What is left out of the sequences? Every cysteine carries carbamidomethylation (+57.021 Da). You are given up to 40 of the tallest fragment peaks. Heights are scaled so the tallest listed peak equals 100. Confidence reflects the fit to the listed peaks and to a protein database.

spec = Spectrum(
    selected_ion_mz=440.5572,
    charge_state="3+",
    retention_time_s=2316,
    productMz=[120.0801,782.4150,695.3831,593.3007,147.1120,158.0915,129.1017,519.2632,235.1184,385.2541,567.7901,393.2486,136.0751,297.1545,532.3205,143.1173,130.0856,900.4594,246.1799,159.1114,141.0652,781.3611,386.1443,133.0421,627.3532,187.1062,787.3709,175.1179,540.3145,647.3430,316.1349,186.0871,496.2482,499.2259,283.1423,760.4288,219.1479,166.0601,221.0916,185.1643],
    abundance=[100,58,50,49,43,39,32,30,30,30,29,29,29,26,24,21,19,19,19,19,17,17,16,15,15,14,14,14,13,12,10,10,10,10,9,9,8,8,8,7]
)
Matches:
* NAPHICSFFVK	firm, 99%
Explained intensity: 50% | Backbone bonds with an ion: 9 of 10 | From protein: Pre-mRNA-splicing factor RBM22 (rbm-22, Q22412) | Location: 163-173 | Organism: Caenorhabditis elegans | Observed mass: 1318.650 Da
Identified fragments: 120.0801 (F immonium), 129.1017 (y1-H2O), 130.0856 (y1-NH3), 133.0421 (C(cam) immonium), 147.1120 (y1), 158.0915 (a2), 186.0871 (b2), 235.1184 (internal PH), 246.1799 (y2), 283.1423 (b3), 393.2486 (y3), 519.2632 (y8^2), 540.3145 (y4), 567.7901 (y9^2), 627.3532 (y5), 787.3709 (y6), 900.4594 (y7)

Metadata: Organism of origin: Caenorhabditis elegans. Sample conditions: material: embryos; treatment: heat stress (26 °C); extract: GFP-Trap immunoprecipitation. Digestion protease: trypsin. Fragmentation by HCD; spectra measured on Orbitrap Exploris 480.